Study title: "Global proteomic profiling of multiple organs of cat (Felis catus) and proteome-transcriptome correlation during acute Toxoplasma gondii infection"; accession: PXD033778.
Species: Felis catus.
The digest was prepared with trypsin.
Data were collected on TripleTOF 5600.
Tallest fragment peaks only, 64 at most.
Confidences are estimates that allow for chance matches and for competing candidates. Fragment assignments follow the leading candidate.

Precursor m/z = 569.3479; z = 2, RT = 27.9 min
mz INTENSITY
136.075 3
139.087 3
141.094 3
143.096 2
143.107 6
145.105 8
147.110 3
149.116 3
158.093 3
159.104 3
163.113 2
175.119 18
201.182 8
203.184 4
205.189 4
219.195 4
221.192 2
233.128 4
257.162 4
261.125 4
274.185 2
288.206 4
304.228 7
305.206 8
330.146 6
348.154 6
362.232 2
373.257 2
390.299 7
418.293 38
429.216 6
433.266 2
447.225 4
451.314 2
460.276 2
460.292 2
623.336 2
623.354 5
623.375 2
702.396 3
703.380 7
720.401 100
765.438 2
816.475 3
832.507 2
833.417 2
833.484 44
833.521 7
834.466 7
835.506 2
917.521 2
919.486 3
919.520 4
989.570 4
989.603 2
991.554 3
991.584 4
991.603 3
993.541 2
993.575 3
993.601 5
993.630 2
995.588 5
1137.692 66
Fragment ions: 175.119 y1; 274.185 y2; 373.257 y3; 460.292 y4; 623.354 y5; 720.401 y6; 418.293 b1; 765.438 b4; 158.093 y1-NH3; 257.162 y2-NH3; 702.396 y6-H2O; 703.380 y6-NH3; 390.299 a1; 1137.692 parent; 330.146 PYS-H2O internal; 348.154 PYS internal; 447.225 PYSV internal; 136.075 imm(Y)
Rank 1: [iTRAQ8plex]-LPYSVVR
Assignment confidence: favoured
Could also be: [iTRAQ8plex]-IPYSVVR (outside chance)
Neutral mass: 1136.681 Da